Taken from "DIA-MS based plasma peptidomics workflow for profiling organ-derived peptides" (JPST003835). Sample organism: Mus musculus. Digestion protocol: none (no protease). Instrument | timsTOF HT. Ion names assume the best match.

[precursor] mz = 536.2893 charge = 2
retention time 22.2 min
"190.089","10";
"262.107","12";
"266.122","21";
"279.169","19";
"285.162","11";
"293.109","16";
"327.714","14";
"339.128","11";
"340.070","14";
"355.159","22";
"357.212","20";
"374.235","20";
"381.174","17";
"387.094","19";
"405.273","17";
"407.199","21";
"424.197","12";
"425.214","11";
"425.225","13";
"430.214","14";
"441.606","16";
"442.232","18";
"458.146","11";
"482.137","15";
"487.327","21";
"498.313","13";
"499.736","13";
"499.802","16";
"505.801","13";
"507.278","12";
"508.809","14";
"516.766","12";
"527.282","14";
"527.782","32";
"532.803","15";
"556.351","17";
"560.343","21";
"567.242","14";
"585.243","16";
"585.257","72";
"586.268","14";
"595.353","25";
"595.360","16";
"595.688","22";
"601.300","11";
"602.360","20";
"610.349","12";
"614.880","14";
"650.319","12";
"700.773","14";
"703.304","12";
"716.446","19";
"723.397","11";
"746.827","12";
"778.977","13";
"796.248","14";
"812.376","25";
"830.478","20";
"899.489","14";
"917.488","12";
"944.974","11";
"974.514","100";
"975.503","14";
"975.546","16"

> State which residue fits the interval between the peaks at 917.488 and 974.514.
For a gap of 57.026, the match is glycine (G), with residue mass 57.021.

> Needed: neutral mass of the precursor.
From (m/z − 1.00728) × 2 we get 1070.564 Da.

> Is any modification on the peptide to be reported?
No.

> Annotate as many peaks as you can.
  974.514 y9
  585.257 b6
  527.782 precursor-17^2
  812.376 b8
  487.327 y4
  602.360 y5
  357.212 y3-17
  830.478 y7
  374.235 y3
  527.282 precursor-18^2
  899.489 y8-18
  567.242 b6-18
  917.488 y8
  339.128 b4-18

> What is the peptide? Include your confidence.
PGSDLDINIK
Probability correct: 0.99
Other possibilities: none